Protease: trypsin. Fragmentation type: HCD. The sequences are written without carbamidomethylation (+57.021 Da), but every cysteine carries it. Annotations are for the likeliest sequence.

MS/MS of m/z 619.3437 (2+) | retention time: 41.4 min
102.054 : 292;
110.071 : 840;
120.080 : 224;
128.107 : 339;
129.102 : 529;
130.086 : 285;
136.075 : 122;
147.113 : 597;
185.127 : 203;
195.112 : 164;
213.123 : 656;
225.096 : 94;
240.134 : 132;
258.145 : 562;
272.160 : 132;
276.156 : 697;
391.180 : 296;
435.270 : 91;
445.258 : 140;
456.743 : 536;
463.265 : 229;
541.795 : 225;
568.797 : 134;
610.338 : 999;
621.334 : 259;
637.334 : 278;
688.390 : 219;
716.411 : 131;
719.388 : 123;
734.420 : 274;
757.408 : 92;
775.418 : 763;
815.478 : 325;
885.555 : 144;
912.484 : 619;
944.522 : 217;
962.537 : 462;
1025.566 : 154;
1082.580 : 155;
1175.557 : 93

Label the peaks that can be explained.
precursor-H2O^2+ at 610.338; immonium H at 110.071; y7 at 775.418; y2 at 276.156; b2 at 213.123; y8 at 912.484; y1 at 147.113; y2-H2O at 258.145; y8^2+ at 456.743; y1-H2O at 129.102; b9 at 962.537; a1 at 128.107; y3 at 391.180; immonium E at 102.054; y1-NH3 at 130.086; b7 at 734.420; b6 at 621.334; b4 at 463.265; y10^2+ at 541.795; y6 at 688.390; b9-H2O at 944.522; a2 at 185.127; b2-H2O at 195.112; y10 at 1082.580; y9 at 1025.566; b4-H2O at 445.258; internal SAL at 272.160; b7-H2O at 716.411; internal HS at 225.096; y7-H2O at 757.408; a4 at 435.270

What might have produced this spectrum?
1. (ac)-LGIHSALLDEK (99%)

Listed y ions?
y1, y2, y3, y6, y7, y8, y9 and y10.